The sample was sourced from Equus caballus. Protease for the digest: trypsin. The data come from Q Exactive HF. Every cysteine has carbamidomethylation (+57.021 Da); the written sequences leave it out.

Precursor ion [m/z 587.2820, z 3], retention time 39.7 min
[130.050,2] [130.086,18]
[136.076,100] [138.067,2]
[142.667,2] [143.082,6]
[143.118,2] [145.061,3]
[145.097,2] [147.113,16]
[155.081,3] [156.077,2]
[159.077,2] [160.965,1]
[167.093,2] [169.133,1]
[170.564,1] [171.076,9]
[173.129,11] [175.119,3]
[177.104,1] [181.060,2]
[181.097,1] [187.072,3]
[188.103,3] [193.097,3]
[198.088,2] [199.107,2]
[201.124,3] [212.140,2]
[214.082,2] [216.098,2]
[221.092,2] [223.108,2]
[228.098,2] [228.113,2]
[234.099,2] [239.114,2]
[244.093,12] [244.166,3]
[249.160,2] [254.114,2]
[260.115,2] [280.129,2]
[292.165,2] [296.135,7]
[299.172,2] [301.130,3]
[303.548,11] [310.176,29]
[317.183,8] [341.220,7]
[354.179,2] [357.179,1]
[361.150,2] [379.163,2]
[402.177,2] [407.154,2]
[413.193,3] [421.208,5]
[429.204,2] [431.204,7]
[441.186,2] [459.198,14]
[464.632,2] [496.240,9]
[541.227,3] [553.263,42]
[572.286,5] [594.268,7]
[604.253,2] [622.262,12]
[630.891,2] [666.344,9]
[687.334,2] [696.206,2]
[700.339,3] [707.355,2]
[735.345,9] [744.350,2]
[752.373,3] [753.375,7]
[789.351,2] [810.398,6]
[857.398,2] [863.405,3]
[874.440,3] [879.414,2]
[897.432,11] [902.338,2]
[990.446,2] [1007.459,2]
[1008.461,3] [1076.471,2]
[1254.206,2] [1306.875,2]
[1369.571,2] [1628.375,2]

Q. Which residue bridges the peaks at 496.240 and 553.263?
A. The separation is 57.023, consistent with glycine (G) at residue mass 57.021.

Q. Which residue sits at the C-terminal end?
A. That is lysine (K).

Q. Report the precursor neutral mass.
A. 1758.824 Da, which is the difference m/z − 1.00728 multiplied by 3.

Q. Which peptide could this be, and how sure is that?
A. YGTHYLQSGSLGGEYK (prob. 0.99)

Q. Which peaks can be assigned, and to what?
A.
130.086	y1-NH3
136.076	imm Y
145.061	int(SG)
147.113	y1
159.077	int(GT)
173.129	int(SL-CO)
187.072	int(GE)
188.103	int(QS-CO)
193.097	a2
198.088	int(QS-H2O)
201.124	int(SL)
216.098	int(QS)
221.092	b2
239.114	int(TH)
244.093	int(GGE)
292.165	y2-H2O
296.135	int(GTH)
301.130	int(HY)
310.176	y2
357.179	int(LGGE)
402.177	int(THY)
407.154	int(GGEY)
421.208	y3-H2O
431.204	a4
441.186	b4-H2O
459.198	b4
496.240	y4
553.263	y5
594.268	a5
604.253	b5-H2O
622.262	b5
666.344	y6
707.355	a6
735.345	b6
753.375	y7
810.398	y8
863.405	b7
879.414	y9-H2O
897.432	y9
1007.459	b9
1008.461	y10-NH3
1076.471	b10-H2O

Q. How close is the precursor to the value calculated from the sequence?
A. With a calculated m/z of 587.2810, the error comes to +1.6 ppm.